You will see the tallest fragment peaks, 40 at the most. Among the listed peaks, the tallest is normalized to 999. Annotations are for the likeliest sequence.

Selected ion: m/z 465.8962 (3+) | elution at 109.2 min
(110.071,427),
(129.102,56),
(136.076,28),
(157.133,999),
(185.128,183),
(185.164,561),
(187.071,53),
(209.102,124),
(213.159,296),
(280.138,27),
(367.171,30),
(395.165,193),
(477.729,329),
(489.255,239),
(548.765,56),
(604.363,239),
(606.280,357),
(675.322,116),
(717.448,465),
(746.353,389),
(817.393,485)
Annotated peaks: 489.255 is y_4, 675.322 is y_6, 746.353 is y_7, 817.393 is y_8, 477.729 is y_9(2+), 548.765 is y_11(2+), 606.280 is y_12(2+), 185.128 is b_2, 157.133 is a_2, 187.071 is internal-DA, 209.102 is internal-AH, 280.138 is internal-AAH, 395.165 is internal-DAAH, 110.071 is imm(H)
Possible identities: {"ALDAAHAAADAWGR": "very high"}
Molecular formula: C60H90N20O19; Bond coverage: 7 of 13; From protein: Aldehyde dehydrogenase (aldB-I, Q88QE9); Residues: 61-74; Species: Pseudomonas putida

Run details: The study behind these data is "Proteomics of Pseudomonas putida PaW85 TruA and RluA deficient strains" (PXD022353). Organism of origin: Pseudomonas putida KT2440. The sample: strain: PaW85 (KT2440 isogenic); material: whole cells; genotype: rluA deletion; medium: M9 glucose + casamino acids; time: mid-log phase. Digest: trypsin. What were the spectra measured on? LTQ Orbitrap XL.